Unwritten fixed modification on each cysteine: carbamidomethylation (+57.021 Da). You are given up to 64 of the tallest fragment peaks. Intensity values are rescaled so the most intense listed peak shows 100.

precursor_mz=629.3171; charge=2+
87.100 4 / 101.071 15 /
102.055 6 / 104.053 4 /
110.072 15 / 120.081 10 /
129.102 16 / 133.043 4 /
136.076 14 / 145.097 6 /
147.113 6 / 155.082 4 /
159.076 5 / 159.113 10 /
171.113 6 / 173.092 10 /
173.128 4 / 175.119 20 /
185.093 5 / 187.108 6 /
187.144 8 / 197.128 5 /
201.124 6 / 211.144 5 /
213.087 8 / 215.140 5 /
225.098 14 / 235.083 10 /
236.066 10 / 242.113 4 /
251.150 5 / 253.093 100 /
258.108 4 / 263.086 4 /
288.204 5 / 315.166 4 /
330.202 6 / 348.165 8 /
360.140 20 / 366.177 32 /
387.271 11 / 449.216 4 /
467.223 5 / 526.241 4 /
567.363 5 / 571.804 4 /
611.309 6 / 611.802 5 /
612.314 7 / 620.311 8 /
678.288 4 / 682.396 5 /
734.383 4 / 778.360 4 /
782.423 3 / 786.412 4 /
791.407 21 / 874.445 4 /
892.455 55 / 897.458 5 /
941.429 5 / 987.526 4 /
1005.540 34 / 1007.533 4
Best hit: DHLTGTMDVIR (99%)
Modified residues: none
Error: +1.1 ppm
Bonds covered: 8 of 10
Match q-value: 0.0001
Protein match: Uncharacterized protein (GL50803_0010808, A8BAZ8)
Position in protein: 12-22
Observed mass: 1256.620 Da
Order not shown by the fragments: T6-D8
Explained peaks: y1 at 175.119, y2 at 288.204, y3 at 387.271, y6 at 734.383, y7 at 791.407, y8 at 892.455, y9 at 1005.540, y10++ at 571.804, b2 at 253.093, b3 at 366.177, b4 at 467.223, y8-H2O at 874.445, y9-H2O at 987.526, b2-H2O at 235.083, b3-H2O at 348.165, b4-H2O at 449.216, a2 at 225.098, precursor-H2O++ at 620.311, int TG at 159.076, int LT-CO at 187.144, int LT-H2O at 197.128, int LT at 215.140, int HL at 251.150, M immonium at 104.053, H immonium at 110.072

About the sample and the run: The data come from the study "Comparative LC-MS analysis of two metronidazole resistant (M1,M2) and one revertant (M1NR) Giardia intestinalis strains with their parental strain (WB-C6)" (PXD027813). The material is from Giardia lamblia ATCC 50803. The sample: material: trophozoite cells; medium: TYI-S-33; strain: WB-C6; genotype: parental, metronidazole sensitive. The digest was prepared with trypsin. The peptide ions were fragmented by HCD; the mass spectrometer was Q Exactive Plus.